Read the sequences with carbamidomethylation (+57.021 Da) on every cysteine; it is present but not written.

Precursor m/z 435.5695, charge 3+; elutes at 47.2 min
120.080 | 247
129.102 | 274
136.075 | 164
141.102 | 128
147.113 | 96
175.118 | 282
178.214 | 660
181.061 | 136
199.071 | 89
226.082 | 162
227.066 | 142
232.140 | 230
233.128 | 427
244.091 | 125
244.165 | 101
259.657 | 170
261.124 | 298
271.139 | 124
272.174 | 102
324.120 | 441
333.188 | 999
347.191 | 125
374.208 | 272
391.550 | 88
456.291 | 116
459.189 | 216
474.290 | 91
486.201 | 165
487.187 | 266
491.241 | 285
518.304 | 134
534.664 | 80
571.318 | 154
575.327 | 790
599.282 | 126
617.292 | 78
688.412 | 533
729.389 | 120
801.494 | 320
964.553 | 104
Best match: QDPYLLK(gg)TGR
Conf.: 0.99
Next best: none close
Modified residues: a diglycine remnant of ubiquitin on K7; Formula: C57H93N17O18; Monoisotopic mass: 1303.6884 Da; Share of listed intensity explained: 63%; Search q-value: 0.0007; From protein: Transducin beta-like protein 2 (TBL2, Q9Y4P3); Residues: 316-325; Species: Homo sapiens; Measured neutral mass: 1303.687 Da; Residues the ladder does not order: Q1-D2
Marked peaks: 136.08: Imm-Y, 175.12: y1, 226.08: b2-H2O, 227.07: b2-NH3, 232.14: y2, 233.13: internal PY-CO, 244.09: b2, 261.12: internal PY, 324.12: b3-NH3, 333.19: y3, 374.21: internal PYL, 486.20: b4-H2O, 487.19: b4-NH3, 575.33: y4, 599.28: b5-H2O, 617.29: b5, 688.41: y5, 801.49: y6, 964.55: y7

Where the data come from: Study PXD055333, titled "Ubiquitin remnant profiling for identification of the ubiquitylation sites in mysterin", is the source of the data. The specimen is from Homo sapiens. HEK293T lysates trypsin-digested; K-ε-GG ubiquitin remnant peptides enriched (PTMScan kit); EASY-nLC 1200 C18 120-min gradient; Orbitrap Fusion Lumos DDA, HCD 30%. Sample conditions: strain: HEK293T; material: cells; genotype: mysterin RING finger mutant (H4014N) overexpression; extract: K-ε-GG ubiquitin remnant peptide enrichment. Digestion protease: trypsin. Instrument and fragmentation method: Orbitrap Fusion Lumos, HCD.